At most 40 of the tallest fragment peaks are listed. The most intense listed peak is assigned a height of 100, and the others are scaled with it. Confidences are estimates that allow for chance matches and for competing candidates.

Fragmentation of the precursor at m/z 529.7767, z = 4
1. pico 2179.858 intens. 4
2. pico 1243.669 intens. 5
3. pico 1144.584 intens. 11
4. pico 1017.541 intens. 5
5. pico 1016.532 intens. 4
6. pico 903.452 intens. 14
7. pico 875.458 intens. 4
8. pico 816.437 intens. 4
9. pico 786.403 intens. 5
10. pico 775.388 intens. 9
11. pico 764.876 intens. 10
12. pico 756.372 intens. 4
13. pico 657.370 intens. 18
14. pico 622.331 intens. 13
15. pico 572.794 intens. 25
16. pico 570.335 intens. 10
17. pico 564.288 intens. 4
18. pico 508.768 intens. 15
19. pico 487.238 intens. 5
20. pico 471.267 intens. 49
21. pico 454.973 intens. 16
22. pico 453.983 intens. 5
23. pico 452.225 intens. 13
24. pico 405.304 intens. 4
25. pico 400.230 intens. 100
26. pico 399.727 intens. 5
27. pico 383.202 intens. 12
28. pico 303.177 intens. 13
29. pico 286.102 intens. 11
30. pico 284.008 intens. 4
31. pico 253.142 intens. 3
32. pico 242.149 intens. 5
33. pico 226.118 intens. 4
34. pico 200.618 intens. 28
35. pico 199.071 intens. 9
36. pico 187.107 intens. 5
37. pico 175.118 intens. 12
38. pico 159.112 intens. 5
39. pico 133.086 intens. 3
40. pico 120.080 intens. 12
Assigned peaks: 120.080: F immonium, 159.112: int. VS-CO, 175.118: y1+, 187.107: int. VS, 200.618: y4++, 226.118: int. APG, 242.149: int. QL, 303.177: y3+, 383.202: y4-NH3+, 400.230: y4+, 452.225: b7++, 471.267: y5+, 508.768: b8++, 564.288: b9-NH3++, 570.335: y6+, 572.794: b9++, 622.331: b10++, 657.370: y7+, 756.372: int. PRPNYQ, 764.876: b13-H2O++, 775.388: b6+, 786.403: y8+, 903.452: b7+, 1016.532: b8+, 1144.584: b9+, 1243.669: b10+
Match: FPRPNYQLQVSESVAPGAR
Assignment confidence: 99%
Modifications: none; Molecular formula: C94H146N28O28; Monoisotopic mass: 2115.0861 Da; Precursor error: -4.0 ppm; From protein: Protocadherin alpha-C2 (PCDHAC2, Q9Y5I4); Location: 148-166; Precursor neutral mass: 2115.078 Da

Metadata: Material from Homo sapiens was analysed. The digest was prepared with trypsin. Fragmentation mode: HCD.